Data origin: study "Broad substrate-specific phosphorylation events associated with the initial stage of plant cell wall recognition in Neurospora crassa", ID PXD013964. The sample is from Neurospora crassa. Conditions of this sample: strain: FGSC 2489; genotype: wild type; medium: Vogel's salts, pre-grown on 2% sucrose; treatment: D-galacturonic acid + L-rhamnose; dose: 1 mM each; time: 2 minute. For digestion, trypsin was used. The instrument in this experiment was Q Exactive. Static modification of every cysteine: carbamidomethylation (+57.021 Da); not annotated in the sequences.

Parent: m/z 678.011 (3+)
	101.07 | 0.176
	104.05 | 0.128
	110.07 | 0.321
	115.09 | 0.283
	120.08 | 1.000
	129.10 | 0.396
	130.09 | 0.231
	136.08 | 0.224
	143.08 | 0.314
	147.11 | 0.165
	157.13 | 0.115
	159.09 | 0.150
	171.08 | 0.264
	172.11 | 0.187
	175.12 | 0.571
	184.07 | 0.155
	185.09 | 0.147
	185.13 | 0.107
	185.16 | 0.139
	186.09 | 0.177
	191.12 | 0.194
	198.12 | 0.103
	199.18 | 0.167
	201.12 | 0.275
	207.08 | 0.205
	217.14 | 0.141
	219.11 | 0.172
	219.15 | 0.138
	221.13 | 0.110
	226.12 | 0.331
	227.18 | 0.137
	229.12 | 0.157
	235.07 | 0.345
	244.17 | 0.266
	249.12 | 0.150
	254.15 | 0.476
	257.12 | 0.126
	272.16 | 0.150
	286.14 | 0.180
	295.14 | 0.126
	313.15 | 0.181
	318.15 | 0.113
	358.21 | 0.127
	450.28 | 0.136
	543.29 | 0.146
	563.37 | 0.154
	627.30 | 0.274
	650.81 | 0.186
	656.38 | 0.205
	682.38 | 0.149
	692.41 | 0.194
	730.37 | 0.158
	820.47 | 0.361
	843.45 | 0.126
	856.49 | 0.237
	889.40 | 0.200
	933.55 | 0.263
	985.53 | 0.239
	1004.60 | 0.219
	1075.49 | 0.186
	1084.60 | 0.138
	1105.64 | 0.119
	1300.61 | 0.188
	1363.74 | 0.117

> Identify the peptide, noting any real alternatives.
{"M[+15.9949]SSTFVGNSTAIQELFKR": "firm, 99%"}

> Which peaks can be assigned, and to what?
mz,ion
101.07,immonium Q
104.05,immonium M
120.08,immonium F
171.08,b2-CH4SO
175.12,y1
207.08,a2
235.07,b2
450.28,y3
563.37,y4
682.38,y12^2
692.41,y5
820.47,y6
933.55,y7
1004.60,y8
1105.64,y9
1363.74,y12

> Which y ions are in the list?
y1, y3, y4, y5, y6, y7, y8, y9 and y12.